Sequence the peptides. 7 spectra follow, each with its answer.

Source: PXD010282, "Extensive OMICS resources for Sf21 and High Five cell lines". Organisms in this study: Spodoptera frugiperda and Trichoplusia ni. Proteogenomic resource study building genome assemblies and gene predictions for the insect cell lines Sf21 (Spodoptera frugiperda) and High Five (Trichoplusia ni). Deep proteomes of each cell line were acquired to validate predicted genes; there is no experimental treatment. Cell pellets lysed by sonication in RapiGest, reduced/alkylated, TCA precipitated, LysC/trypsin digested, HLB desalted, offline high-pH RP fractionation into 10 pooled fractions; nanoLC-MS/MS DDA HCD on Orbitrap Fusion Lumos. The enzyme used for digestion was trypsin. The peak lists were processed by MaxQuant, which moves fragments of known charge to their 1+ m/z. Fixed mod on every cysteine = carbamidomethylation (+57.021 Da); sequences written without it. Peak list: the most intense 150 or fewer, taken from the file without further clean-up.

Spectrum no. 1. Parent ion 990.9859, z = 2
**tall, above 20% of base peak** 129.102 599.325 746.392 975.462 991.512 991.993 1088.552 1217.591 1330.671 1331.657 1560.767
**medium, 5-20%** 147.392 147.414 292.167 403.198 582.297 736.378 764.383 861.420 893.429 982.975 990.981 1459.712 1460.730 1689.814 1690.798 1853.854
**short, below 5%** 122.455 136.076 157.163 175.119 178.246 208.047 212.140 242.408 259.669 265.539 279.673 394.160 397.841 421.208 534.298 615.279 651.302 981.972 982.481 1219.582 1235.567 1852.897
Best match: KYETELEINDFPQQAR
ID confidence: confident
Assigned peaks:
- Imm-Y, 136.076
- y1, 175.119
- b2, 292.167
- YET internal, 394.160
- b3-H2O, 403.198
- b3, 421.208
- y5-NH3, 582.297
- y5, 599.325
- b5, 651.302
- y6, 746.392
- b6, 764.383
- y7, 861.420
- b7, 893.429
- y8, 975.462
- prec-H2O++, 981.972
- prec-H2O++ iso1, 982.481
- prec-H2O++ iso2, 982.975
- prec++, 990.981
- y9, 1088.552
- y10, 1217.591
- b10, 1235.567
- y11, 1330.671
- y12, 1459.712
- y13, 1560.767
- y14, 1689.814
- y15, 1852.897

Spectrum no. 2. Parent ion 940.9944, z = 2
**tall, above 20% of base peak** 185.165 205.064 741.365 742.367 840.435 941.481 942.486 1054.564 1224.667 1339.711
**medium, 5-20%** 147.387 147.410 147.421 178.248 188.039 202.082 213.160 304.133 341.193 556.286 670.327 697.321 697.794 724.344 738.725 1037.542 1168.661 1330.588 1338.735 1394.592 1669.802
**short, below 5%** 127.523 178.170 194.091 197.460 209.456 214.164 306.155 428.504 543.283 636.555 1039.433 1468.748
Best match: IVSNENGIITVANSQGHK
ID confidence: confident
Assigned peaks:
- a2, 185.165
- SN internal, 202.082
- b2, 213.160
- b2 iso1, 214.164
- y3, 341.193
- b5, 543.283
- y5, 556.286
- y6, 670.327
- b7-NH3, 697.321
- y7-NH3, 724.344
- y7, 741.365
- y8, 840.435
- y10-NH3, 1037.542
- y10, 1054.564
- y12, 1224.667

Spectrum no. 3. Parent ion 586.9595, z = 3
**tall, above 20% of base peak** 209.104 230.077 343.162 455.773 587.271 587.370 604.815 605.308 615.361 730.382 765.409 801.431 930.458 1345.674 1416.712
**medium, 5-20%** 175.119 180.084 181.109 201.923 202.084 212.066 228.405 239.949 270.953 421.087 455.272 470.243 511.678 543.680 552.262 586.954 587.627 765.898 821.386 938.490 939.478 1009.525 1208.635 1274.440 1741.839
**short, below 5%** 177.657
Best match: DNLAHAQAHADQLQAR
ID confidence: confident
Assigned peaks:
- y1, 175.119
- AH-CO internal, 181.109
- a2, 202.084
- AH internal, 209.104
- b2-H2O, 212.066
- b2, 230.077
- b3, 343.162
- y11++, 604.815
- y5, 615.361
- y6, 730.382
- y14++, 765.409
- y7, 801.431
- b8, 821.386
- y8, 938.490
- y9, 1009.525
- y11, 1208.635
- y12, 1345.674
- y13, 1416.712

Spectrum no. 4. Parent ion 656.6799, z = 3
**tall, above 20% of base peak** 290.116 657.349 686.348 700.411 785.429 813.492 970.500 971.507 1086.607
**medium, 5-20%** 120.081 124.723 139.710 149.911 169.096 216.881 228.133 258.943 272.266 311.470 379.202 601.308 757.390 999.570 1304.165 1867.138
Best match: AM(ox)ALPTVGAAVGQVGAFYTK
ID confidence: fairly confident
Assigned peaks:
- Imm-F, 120.081
- VGA internal, 228.133
- b3, 290.116
- b6, 601.308
- y6, 686.348
- b8, 757.390
- y7, 785.429
- y9, 970.500
- y9 iso1, 971.507

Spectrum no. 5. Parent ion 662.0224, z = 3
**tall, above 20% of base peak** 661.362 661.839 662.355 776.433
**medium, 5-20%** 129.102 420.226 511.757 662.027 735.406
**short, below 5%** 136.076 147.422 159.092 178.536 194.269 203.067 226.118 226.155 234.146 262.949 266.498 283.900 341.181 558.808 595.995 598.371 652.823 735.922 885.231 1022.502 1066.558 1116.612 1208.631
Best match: SDSPKPQKPDKPVLEYR
ID confidence: fairly confident
Assigned peaks:
- Imm-Y, 136.076
- b2, 203.067
- KPD internal, 341.181
- y9++, 558.808
- prec+++, 662.027
- y12++, 735.406
- y6, 776.433
- y9, 1116.612
- b11, 1208.631

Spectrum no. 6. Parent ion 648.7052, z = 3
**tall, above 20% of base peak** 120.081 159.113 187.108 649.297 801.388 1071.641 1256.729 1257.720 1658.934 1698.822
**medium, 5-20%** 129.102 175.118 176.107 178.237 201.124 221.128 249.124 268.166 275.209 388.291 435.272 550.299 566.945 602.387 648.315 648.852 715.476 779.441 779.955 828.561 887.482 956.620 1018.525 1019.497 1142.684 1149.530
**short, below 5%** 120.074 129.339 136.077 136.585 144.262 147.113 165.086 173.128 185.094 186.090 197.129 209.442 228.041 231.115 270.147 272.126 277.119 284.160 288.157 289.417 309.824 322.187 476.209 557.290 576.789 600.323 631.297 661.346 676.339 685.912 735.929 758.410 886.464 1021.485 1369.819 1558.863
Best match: VSVTSTLNADQLLDVIKK
ID confidence: confident
Assigned peaks:
- y1-H2O, 129.102
- y1, 147.113
- a2, 159.113
- b2, 187.108
- b3-H2O, 268.166
- SVT-H2O internal, 270.147
- y2, 275.209
- SVT internal, 288.157
- y3, 388.291
- b6-H2O, 557.290
- y5, 602.387
- y6, 715.476
- y13++, 735.929
- y14++, 779.441
- y7, 828.561
- y8, 956.620
- y9, 1071.641
- y10, 1142.684
- y11, 1256.729
- y12, 1369.819
- y15, 1658.934

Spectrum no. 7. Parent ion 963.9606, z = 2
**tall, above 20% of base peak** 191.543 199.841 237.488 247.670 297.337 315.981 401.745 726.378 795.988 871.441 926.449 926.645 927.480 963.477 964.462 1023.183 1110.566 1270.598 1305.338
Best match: ALDDELCALAEPVEEPR
ID confidence: fairly confident
Assigned peaks:
- y6, 726.378
- y8, 926.449
- y10, 1110.566
- y11, 1270.598